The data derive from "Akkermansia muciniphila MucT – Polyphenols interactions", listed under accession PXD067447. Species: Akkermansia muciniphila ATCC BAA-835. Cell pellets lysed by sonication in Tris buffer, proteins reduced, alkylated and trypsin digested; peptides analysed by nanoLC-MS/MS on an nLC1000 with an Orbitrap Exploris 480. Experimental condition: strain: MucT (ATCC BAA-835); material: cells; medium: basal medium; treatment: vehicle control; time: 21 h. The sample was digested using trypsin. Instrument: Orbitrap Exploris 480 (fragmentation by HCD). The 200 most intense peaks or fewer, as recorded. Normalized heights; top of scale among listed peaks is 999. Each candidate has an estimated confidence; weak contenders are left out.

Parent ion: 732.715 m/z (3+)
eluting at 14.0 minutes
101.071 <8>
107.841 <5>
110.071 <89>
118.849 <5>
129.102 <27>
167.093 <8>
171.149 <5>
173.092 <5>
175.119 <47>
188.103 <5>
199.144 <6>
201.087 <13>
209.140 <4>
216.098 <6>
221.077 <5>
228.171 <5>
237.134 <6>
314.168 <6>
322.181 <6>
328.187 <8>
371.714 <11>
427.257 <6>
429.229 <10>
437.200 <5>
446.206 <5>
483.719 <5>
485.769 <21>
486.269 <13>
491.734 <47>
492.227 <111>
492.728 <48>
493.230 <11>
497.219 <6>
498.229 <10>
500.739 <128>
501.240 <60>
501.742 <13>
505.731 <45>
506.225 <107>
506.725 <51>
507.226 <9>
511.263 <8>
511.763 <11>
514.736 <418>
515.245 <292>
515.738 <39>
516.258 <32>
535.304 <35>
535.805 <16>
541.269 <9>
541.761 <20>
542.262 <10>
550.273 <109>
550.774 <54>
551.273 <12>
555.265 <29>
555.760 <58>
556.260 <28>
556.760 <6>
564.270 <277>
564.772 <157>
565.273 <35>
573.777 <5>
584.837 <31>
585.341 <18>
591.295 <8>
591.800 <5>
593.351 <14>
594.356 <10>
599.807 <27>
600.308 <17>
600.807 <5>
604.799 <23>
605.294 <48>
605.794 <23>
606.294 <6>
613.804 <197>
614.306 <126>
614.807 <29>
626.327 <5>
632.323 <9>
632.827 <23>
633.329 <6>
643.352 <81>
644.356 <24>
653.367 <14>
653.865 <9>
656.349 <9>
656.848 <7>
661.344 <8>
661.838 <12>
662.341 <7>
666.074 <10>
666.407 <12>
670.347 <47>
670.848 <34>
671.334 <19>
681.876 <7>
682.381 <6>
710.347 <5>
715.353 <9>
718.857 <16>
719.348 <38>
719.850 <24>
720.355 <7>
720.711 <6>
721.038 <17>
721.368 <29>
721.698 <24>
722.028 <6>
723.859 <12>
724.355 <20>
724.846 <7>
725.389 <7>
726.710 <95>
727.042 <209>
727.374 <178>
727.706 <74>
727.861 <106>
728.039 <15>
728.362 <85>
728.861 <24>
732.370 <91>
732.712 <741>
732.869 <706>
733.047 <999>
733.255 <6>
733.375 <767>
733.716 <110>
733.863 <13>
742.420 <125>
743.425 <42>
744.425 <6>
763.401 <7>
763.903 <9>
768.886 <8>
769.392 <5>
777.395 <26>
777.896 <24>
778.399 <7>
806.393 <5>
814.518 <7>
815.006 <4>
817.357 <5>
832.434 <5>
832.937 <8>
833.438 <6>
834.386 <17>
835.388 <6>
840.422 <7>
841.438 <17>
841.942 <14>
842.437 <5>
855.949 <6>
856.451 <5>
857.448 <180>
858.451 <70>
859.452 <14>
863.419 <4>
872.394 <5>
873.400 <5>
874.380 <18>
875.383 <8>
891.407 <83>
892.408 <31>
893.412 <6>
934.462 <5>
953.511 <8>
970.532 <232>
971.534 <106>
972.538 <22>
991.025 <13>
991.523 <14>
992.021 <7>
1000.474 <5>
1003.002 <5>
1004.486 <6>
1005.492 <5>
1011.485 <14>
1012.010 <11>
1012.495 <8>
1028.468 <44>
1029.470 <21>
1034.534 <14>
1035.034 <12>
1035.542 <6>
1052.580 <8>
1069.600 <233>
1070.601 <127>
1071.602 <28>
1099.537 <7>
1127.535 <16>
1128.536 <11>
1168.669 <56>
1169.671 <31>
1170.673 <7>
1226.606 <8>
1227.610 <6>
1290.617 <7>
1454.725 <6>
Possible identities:
  QSGGRGQYGHVVIDVKPNER (almost certain)
Modified residues: none; Elemental formula: C93H150N32O30; Backbone bonds with an ion: 13 of 19; Measured neutral mass: 2195.123 Da; Order not fixed by the main ion series: G3-R5, G6-Y8, P17-E19
Explained peaks:
101.071 a1
110.071 immonium H
171.149 int. VV-CO
175.119 y1
188.103 a2
199.144 int. VV
209.140 int. HV-CO
216.098 b2
228.171 int. VK
237.134 int. HV
322.181 y5(2+)
328.187 int. VID
371.714 y6(2+)
427.257 int. VVID
429.229 y7(2+)
437.200 b9-H2O(2+)
446.206 b9(2+)
485.769 y8(2+)
486.269 y8(2+) iso1
498.229 y4-NH3
505.731 b10-H2O(2+)
506.225 b10-NH3(2+)
506.725 b10-NH3(2+) iso1
507.226 b10-NH3(2+) iso2
514.736 b10(2+)
535.304 y9(2+)
535.805 y9(2+) iso1
555.265 b11-H2O(2+)
555.760 b11-NH3(2+)
556.260 b11-NH3(2+) iso1
556.760 b11-NH3(2+) iso2
564.270 b11(2+)
564.772 b11(2+) iso1
565.273 b11(2+) iso2
584.837 y10(2+)
585.341 y10(2+) iso1
604.799 b12-H2O(2+)
605.294 b12-NH3(2+)
605.794 b12-NH3(2+) iso1
606.294 b12-NH3(2+) iso2
613.804 b12(2+)
614.306 b12(2+) iso1
614.807 b12(2+) iso2
626.327 y5-NH3
643.352 y5
644.356 y5 iso1
653.367 y11(2+)
653.865 y11(2+) iso1
661.344 b13-H2O(2+)
661.838 b13-NH3(2+)
662.341 b13-NH3(2+) iso1
670.347 b13(2+)
670.848 b13(2+) iso1
681.876 y12(2+)
682.381 y12(2+) iso1
718.857 b14-H2O(2+)
719.348 b14-NH3(2+)
719.850 b14-NH3(2+) iso1
720.355 b14-NH3(2+) iso2
725.389 y6-NH3
726.710 parent-H2O(3+)
727.042 parent-NH3(3+)
727.374 parent-NH3(3+) iso1
727.706 parent-NH3(3+) iso2
727.861 b14(2+)
728.039 parent-NH3(3+) iso3
728.362 b14(2+) iso1
728.861 b14(2+) iso2
732.712 parent(3+)
733.047 parent(3+) iso1
733.375 parent(3+) iso2
733.716 parent(3+) iso3
742.420 y6
743.425 y6 iso1
744.425 y6 iso2
768.886 b15-NH3(2+)
769.392 b15-NH3(2+) iso1
777.395 b15(2+)
777.896 b15(2+) iso1
778.399 b15(2+) iso2
806.393 a8
817.357 b8-NH3
832.434 b16-H2O(2+)
832.937 b16-NH3(2+)
833.438 b16-NH3(2+) iso1
834.386 b8
835.388 b8 iso1
840.422 y7-NH3
841.438 b16(2+)
841.942 b16(2+) iso1
842.437 b16(2+) iso2
855.949 y15(2+)
856.451 y15(2+) iso1
857.448 y7
858.451 y7 iso1
859.452 y7 iso2
874.380 b9-NH3
875.383 b9-NH3 iso1
891.407 b9
892.408 b9 iso1
893.412 b9 iso2
953.511 y8-NH3
970.532 y8
971.534 y8 iso1
972.538 y8 iso2
991.025 y18(2+)
991.523 y18(2+) iso1
992.021 y18(2+) iso2
1000.474 a10
1003.002 b19-NH3(2+)
1028.468 b10
1029.470 b10 iso1
1034.534 y19(2+)
1035.034 y19(2+) iso1
1035.542 y19(2+) iso2
1052.580 y9-NH3
1069.600 y9
1070.601 y9 iso1
1071.602 y9 iso2
1099.537 a11
1127.535 b11
1128.536 b11 iso1
1168.669 y10
1169.671 y10 iso1
1170.673 y10 iso2
1226.606 b12
1227.610 b12 iso1
1454.725 b14